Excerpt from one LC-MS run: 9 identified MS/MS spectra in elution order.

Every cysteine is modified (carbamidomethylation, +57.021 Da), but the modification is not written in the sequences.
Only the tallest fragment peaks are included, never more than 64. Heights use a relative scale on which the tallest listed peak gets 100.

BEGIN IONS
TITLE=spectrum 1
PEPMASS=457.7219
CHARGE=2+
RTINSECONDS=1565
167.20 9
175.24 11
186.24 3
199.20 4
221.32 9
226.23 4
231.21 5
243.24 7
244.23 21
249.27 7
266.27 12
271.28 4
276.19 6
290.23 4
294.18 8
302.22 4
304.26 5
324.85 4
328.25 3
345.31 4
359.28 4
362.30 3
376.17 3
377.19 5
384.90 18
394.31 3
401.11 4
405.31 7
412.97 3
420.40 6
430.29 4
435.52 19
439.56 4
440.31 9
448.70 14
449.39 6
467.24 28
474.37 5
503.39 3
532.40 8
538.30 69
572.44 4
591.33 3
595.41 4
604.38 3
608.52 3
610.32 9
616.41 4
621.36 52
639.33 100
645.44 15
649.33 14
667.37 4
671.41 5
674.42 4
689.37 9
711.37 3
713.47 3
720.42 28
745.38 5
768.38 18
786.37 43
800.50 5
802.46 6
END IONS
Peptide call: GAFTAYER, very high, 99%
Elemental formula: C41H59N11O13; Calculated monoisotopic mass: 913.4294 Da; Precursor error: -0.1 ppm; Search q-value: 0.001; Observed mass: 913.429 Da; Residues the ladder does not order: G1-A2
Labelled peaks:
m/z 175.24: y1
m/z 276.19: b3
m/z 304.26: y2
m/z 359.28: b4-H2O
m/z 377.19: b4
m/z 384.90: y6-H2O++
m/z 430.29: b5-H2O
m/z 448.70: prec-H2O++
m/z 467.24: y3
m/z 538.30: y4
m/z 621.36: y5-H2O
m/z 639.33: y5
m/z 768.38: y6-H2O
m/z 786.37: y6

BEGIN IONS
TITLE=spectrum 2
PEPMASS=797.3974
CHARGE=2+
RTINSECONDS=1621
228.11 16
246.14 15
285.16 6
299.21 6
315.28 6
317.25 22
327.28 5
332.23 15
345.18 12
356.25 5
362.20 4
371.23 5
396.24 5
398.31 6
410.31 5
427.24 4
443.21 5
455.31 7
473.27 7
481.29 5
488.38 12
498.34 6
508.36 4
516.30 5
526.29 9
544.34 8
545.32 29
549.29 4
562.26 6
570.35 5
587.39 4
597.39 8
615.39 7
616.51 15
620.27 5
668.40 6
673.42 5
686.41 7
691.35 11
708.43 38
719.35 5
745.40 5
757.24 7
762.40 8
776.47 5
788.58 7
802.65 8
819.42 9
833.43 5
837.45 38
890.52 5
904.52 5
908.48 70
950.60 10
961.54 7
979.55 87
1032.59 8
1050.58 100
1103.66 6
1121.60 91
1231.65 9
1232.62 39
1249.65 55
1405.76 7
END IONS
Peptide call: TSGVQAAAAEYGGVNAK, very high, 99%
Elemental formula: C67H108N20O25; Calculated monoisotopic mass: 1592.7794 Da; Precursor error: +0.5 ppm; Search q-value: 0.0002; Observed mass: 1592.780 Da; Residues the ladder does not order: T1-S2, G13-V14, N15-K17
Labelled peaks:
m/z 228.11: b3-H2O
m/z 246.14: b3
m/z 315.28: y3-NH3
m/z 317.25: a4
m/z 327.28: b4-H2O
m/z 332.23: y3
m/z 345.18: b4
m/z 455.31: b5-H2O
m/z 473.27: b5
m/z 488.38: y5
m/z 516.30: a6
m/z 526.29: b6-H2O
m/z 544.34: b6
m/z 545.32: y6
m/z 587.39: a7
m/z 597.39: b7-H2O
m/z 615.39: b7
m/z 616.51: y13-H2O++
m/z 668.40: b8-H2O
m/z 686.41: b8
m/z 691.35: y7-NH3
m/z 708.43: y7
m/z 788.58: prec-H2O++
m/z 819.42: y8-H2O
m/z 837.45: y8
m/z 890.52: y9-H2O
m/z 908.48: y9
m/z 961.54: y10-H2O
m/z 979.55: y10
m/z 1050.58: y11
m/z 1103.66: y12-H2O
m/z 1121.60: y12
m/z 1231.65: y13-H2O
m/z 1232.62: y13-NH3
m/z 1249.65: y13
m/z 1405.76: y15

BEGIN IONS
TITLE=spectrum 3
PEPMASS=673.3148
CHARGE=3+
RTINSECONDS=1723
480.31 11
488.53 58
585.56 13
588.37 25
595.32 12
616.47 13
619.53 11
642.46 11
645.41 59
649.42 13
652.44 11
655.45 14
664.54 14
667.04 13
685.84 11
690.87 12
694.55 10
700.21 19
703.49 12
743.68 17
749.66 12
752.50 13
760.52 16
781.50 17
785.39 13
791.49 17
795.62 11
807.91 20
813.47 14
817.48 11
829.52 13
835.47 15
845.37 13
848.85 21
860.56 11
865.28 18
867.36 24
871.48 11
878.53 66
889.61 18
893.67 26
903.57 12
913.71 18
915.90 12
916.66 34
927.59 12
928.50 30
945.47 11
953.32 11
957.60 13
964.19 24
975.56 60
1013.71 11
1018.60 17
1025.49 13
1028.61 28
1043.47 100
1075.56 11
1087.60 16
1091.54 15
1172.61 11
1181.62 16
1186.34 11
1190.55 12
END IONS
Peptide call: RGDVCGPADDPPSVAETFK, very high, 99%
Elemental formula: C85H132N24O31S; Calculated monoisotopic mass: 2016.9211 Da; Precursor error: +0.7 ppm; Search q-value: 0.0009; Observed mass: 2016.923 Da; Residues the ladder does not order: R1-D3, V4-C5, P7-A8, A15-K19
Labelled peaks:
m/z 488.53: y9++
m/z 588.37: b5
m/z 595.32: y5
m/z 619.53: b12++
m/z 645.41: b6
m/z 694.55: y6
m/z 781.50: y7
m/z 813.47: b8
m/z 845.37: y16++
m/z 860.56: y8-H2O
m/z 878.53: y8
m/z 928.50: b9
m/z 975.56: y9
m/z 1025.49: b10-H2O
m/z 1043.47: b10

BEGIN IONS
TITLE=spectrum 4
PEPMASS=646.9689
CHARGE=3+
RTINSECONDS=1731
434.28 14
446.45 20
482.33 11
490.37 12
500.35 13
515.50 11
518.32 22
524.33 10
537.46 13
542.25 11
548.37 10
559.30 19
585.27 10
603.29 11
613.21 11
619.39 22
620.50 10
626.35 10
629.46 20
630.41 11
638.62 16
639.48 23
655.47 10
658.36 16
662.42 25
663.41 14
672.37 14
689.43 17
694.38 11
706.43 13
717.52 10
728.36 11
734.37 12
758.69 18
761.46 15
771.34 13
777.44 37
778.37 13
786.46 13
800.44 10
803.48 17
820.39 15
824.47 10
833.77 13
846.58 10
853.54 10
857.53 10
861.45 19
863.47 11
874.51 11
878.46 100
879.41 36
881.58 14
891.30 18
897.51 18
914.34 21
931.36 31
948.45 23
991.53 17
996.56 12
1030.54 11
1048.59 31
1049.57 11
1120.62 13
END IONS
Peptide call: MANNQFNAGITDNNSLSK, very high, 99%
Elemental formula: C79H127N25O30S; Calculated monoisotopic mass: 1937.8901 Da; Precursor error: -2.7 ppm; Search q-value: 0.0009; Observed mass: 1937.885 Da; Residues the ladder does not order: M1-Q5, S15-L16, S17-K18
Labelled peaks:
m/z 434.28: y4
m/z 542.25: b5-NH3
m/z 548.37: y5
m/z 559.30: b5
m/z 639.48: b12++
m/z 662.42: y6
m/z 663.41: y6 isotope
m/z 706.43: b6
m/z 777.44: y7
m/z 778.37: y7 isotope
m/z 820.39: b7
m/z 853.54: b16++
m/z 861.45: y8-NH3
m/z 863.47: a8
m/z 878.46: y8
m/z 879.41: y8 isotope
m/z 948.45: b9
m/z 991.53: y9
m/z 1048.59: y10
m/z 1049.57: y10 isotope

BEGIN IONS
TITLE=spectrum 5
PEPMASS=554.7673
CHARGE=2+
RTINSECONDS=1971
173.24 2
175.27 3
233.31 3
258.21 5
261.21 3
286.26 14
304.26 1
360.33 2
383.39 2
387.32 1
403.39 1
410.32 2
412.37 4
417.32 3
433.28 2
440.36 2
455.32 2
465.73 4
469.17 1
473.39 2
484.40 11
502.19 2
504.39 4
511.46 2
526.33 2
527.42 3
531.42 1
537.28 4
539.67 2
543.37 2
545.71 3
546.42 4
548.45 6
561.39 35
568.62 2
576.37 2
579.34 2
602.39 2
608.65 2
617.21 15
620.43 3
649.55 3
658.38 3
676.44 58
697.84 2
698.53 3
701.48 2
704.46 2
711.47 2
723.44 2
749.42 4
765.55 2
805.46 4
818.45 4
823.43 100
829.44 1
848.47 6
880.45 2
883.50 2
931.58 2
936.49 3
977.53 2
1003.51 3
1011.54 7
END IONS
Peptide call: DGLFDGSLER, very high, 99%
Elemental formula: C47H73N13O18; Calculated monoisotopic mass: 1107.5197 Da; Precursor error: +0.4 ppm; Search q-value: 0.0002; Observed mass: 1107.520 Da; Residues the ladder does not order: D1-G2
Labelled peaks:
m/z 173.24: b2
m/z 175.27: y1
m/z 258.21: a3
m/z 286.26: b3
m/z 304.26: y2
m/z 412.37: y7++
m/z 417.32: y3
m/z 433.28: b4
m/z 504.39: y4
m/z 548.45: b5
m/z 561.39: y5
m/z 658.38: y6-H2O
m/z 676.44: y6
m/z 823.43: y7
m/z 936.49: y8

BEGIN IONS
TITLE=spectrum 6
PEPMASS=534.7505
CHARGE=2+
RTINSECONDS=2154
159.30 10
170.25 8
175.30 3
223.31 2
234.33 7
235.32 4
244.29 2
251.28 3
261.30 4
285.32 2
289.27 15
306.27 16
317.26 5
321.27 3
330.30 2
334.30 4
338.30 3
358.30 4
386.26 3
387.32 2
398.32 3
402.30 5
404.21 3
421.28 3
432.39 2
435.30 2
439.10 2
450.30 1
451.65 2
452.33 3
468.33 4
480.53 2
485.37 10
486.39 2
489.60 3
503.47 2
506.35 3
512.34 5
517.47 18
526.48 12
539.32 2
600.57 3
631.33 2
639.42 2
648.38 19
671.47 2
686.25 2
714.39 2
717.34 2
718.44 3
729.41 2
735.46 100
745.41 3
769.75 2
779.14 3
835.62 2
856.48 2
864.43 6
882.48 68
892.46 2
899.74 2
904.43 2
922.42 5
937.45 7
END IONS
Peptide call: WFSYFYR, very high, 99%
Elemental formula: C56H65N11O11; Calculated monoisotopic mass: 1067.4865 Da; Precursor error: -0.1 ppm; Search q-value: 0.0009; Observed mass: 1067.486 Da; Residues the ladder does not order: none
Labelled peaks:
m/z 175.30: y1
m/z 306.27: a2
m/z 321.27: y2-NH3
m/z 334.30: b2
m/z 338.30: y2
m/z 421.28: b3
m/z 468.33: y3-NH3
m/z 485.37: y3
m/z 486.39: y3 isotope
m/z 648.38: y4
m/z 717.34: y5-H2O
m/z 718.44: y5-NH3
m/z 735.46: y5
m/z 864.43: y6-H2O
m/z 882.48: y6

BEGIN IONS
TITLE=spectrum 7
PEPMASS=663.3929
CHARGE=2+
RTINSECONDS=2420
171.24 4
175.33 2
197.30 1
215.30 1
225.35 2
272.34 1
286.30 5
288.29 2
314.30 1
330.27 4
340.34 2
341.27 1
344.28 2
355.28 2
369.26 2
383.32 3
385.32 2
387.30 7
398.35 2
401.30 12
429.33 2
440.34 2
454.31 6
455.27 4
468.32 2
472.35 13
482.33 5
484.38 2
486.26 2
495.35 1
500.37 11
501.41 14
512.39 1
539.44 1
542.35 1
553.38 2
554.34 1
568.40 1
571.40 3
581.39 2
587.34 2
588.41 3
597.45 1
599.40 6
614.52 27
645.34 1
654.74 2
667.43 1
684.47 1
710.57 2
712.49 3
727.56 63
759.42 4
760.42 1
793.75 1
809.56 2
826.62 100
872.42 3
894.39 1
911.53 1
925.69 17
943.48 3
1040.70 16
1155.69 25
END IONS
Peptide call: GLDDVVIINVLR, very high, 99%
Elemental formula: C59H104N16O18; Calculated monoisotopic mass: 1324.7715 Da; Precursor error: -0.2 ppm; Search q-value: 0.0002; Observed mass: 1324.771 Da; Residues the ladder does not order: G1-L2
Labelled peaks:
m/z 171.24: b2
m/z 175.33: y1
m/z 286.30: b3
m/z 288.29: y2
m/z 369.26: y3-H2O
m/z 383.32: b4-H2O
m/z 387.30: y3
m/z 401.30: b4
m/z 472.35: a5
m/z 482.33: b5-H2O
m/z 500.37: b5
m/z 501.41: y4
m/z 571.40: a6
m/z 581.39: b6-H2O
m/z 599.40: b6
m/z 614.52: y5
m/z 712.49: b7
m/z 727.56: y6
m/z 826.62: y7
m/z 925.69: y8
m/z 1040.70: y9
m/z 1155.69: y10

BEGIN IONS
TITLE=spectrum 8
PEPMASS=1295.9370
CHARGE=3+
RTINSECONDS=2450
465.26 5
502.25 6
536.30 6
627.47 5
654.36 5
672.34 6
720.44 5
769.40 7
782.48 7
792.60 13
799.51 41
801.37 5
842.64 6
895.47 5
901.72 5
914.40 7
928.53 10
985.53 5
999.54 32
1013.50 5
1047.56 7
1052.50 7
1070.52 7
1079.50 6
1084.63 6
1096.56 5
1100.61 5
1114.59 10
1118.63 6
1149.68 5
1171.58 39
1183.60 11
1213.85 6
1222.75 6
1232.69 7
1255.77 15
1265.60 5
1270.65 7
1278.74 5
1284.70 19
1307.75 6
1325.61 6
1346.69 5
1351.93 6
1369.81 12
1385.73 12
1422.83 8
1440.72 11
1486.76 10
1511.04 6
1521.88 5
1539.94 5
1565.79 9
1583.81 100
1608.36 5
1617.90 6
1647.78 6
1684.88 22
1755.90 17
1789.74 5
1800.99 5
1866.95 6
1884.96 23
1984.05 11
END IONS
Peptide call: GIVGDDDPDDALAADYDALVEATPTTLGDAEPGFSHVR, very high, 99%
Elemental formula: C167H253N43O64; Calculated monoisotopic mass: 3884.7865 Da; Precursor error: +0.7 ppm; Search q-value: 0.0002; Observed mass: 3884.789 Da; Residues the ladder does not order: G1-D7, D9-A11, Y16-D17, P32-R38
Labelled peaks:
m/z 627.47: y5-H2O
m/z 654.36: b7-H2O
m/z 672.34: b7
m/z 769.40: b8
m/z 782.48: y7-NH3
m/z 792.60: y15++
m/z 799.51: y7
m/z 928.53: y8
m/z 999.54: y9
m/z 1052.50: b11-H2O
m/z 1070.52: b11
m/z 1084.63: y21++
m/z 1096.56: y10-H2O
m/z 1114.59: y10
m/z 1171.58: y11
m/z 1183.60: b12
m/z 1284.70: y12
m/z 1325.61: b14
m/z 1385.73: y13
m/z 1440.72: b15
m/z 1486.76: y14
m/z 1565.79: y15-H2O
m/z 1583.81: y15
m/z 1684.88: y16
m/z 1755.90: y17
m/z 1789.74: b18
m/z 1866.95: y18-H2O
m/z 1884.96: y18
m/z 1984.05: y19

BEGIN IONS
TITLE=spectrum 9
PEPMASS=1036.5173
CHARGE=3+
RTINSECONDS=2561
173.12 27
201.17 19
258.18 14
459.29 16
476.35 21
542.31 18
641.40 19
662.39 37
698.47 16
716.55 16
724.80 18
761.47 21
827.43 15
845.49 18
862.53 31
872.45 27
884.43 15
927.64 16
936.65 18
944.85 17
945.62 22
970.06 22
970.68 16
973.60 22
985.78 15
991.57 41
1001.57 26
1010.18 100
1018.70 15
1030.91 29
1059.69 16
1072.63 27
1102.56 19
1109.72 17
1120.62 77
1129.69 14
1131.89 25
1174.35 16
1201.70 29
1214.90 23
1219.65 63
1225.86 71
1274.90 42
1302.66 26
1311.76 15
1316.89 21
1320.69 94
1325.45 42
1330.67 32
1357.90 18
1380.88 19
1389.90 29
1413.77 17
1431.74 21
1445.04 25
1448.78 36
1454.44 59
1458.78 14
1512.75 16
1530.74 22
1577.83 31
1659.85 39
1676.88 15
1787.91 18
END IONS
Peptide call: TVEETVGEKVEETVEKTVEETVGETVEK, very high, 99%
Elemental formula: C131H219N31O55; Calculated monoisotopic mass: 3106.5293 Da; Precursor error: +0.3 ppm; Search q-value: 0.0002; Observed mass: 3106.530 Da; Residues the ladder does not order: T1-V2, V6-K9, G23-E24, T25-K28
Labelled peaks:
m/z 173.12: a2
m/z 201.17: b2
m/z 258.18: y2-H2O
m/z 459.29: b4
m/z 476.35: y4
m/z 542.31: b5-H2O
m/z 641.40: b6-H2O
m/z 662.39: y6
m/z 698.47: b7-H2O
m/z 716.55: b13++
m/z 761.47: y7
m/z 827.43: b8-H2O
m/z 845.49: b8 or y8-NH3
m/z 862.53: y8
m/z 970.06: y26+++
m/z 973.60: b9
m/z 985.78: b18-H2O++
m/z 991.57: y9
m/z 1018.70: y18++
m/z 1030.91: prec-H2O+++
m/z 1072.63: b10
m/z 1102.56: y10-H2O
m/z 1120.62: y10
m/z 1174.35: b21++
m/z 1201.70: b11
m/z 1214.90: b22-H2O++
m/z 1219.65: y11
m/z 1274.90: y23++
m/z 1302.66: y12-H2O or a12
m/z 1320.69: y12
m/z 1325.45: y24++
m/z 1330.67: b12
m/z 1380.88: y25-H2O++
m/z 1389.90: y25++
m/z 1413.77: b13-H2O
m/z 1431.74: b13
m/z 1448.78: y13
m/z 1454.44: y26++
m/z 1512.75: b14-H2O
m/z 1530.74: b14
m/z 1577.83: y14
m/z 1659.85: b15
m/z 1676.88: y15
m/z 1787.91: b16

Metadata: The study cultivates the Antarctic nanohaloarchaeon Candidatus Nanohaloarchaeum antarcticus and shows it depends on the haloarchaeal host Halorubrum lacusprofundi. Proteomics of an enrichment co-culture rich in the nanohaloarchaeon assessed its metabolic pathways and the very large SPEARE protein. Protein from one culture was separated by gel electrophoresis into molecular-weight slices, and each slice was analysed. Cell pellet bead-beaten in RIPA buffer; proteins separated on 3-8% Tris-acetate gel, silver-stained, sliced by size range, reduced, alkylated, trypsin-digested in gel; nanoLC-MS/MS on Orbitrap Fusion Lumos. Conditions of this sample: run type: fraction series; organism: Candidatus Nanohaloarchaeum antarcticus with Halorubrum lacusprofundi (enrichment co-culture); material: cells (whole cell protein extract); extract: SDS-PAGE gel slice, in-gel trypsin digest; fraction: gel slice below 52 kDa. Cleaved with trypsin. Acquisition was done on Orbitrap Fusion Lumos. Expect fragment mass errors of up to 0.5 m/z.